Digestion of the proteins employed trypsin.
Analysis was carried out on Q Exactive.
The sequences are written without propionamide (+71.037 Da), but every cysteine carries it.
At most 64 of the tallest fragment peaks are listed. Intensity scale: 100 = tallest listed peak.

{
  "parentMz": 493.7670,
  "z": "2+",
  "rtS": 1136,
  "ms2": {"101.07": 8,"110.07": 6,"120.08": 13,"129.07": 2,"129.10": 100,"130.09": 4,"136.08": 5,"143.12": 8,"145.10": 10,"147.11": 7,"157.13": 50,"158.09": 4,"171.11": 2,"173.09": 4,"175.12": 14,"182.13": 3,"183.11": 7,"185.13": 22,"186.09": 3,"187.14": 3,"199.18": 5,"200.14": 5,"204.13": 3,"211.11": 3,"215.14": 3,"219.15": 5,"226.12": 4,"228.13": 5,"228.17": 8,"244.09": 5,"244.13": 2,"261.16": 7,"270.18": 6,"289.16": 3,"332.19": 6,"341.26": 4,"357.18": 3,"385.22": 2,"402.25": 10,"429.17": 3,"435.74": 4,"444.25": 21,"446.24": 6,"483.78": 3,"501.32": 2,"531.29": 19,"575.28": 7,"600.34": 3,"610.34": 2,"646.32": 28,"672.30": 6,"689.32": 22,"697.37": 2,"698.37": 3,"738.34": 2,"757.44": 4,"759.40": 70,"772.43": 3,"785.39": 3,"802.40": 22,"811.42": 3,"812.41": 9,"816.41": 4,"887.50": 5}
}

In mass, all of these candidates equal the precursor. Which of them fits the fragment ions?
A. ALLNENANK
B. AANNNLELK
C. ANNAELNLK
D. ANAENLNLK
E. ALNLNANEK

A, ALLNENANK.

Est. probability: 0.99
Annotated peaks:
147.11: y1
261.16: y2
332.19: y3
446.24: y4
575.28: y5
689.32: y6
802.40: y7
185.13: b2
129.10: y1-H2O
130.09: y1-NH3
244.13: y2-NH3
672.30: y6-NH3
785.39: y7-NH3
157.13: a2
357.18: internal LNE
429.17: internal NENA